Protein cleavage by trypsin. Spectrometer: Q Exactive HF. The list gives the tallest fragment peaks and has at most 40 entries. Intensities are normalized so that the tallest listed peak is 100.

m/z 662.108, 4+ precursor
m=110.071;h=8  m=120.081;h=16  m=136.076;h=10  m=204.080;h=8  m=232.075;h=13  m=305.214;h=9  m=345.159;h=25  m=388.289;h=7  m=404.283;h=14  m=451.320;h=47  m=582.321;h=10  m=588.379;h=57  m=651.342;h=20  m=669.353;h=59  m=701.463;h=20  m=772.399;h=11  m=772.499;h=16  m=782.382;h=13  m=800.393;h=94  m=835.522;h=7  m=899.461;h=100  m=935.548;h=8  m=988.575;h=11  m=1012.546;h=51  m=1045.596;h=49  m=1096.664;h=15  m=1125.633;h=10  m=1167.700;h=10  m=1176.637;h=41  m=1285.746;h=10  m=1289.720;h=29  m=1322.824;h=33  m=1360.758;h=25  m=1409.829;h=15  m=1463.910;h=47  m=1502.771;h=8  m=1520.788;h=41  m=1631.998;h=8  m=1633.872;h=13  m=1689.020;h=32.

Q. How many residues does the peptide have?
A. Its length is 18 residues.

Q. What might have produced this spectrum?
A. (+304.21)-YNSMVLIC(+57.02)ALMGSEALHK(+304.21) 0.99

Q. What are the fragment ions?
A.
110.071 → H immonium
136.076 → Y immonium
204.080 → int(C(+57.02)A-CO)
232.075 → int(C(+57.02)A)
305.214 → whole tag
345.159 → int(IC(+57.02)A)
451.320 → y1
582.321 → b2
588.379 → y2
651.342 → b3-H2O
669.353 → b3
701.463 → y3
772.399 → a4
772.499 → y4
782.382 → b4-H2O
800.393 → b4
899.461 → b5
988.575 → y6
1012.546 → b6
1045.596 → y7
1125.633 → b7
1176.637 → y8
1289.720 → y9
1360.758 → y10
1502.771 → y11-H2O
1520.788 → y11
1633.872 → y12

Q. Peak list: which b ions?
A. b2, b3, b4, b5, b6 and b7.

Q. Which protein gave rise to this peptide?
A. Rap1 GTPase-GDP dissociation stimulator 1 (Rap1gds1, A0A0G2K1D2), residues 553 to 570.

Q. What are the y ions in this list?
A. y1, y2, y3, y4, y6, y7, y8, y9, y10, y11 and y12.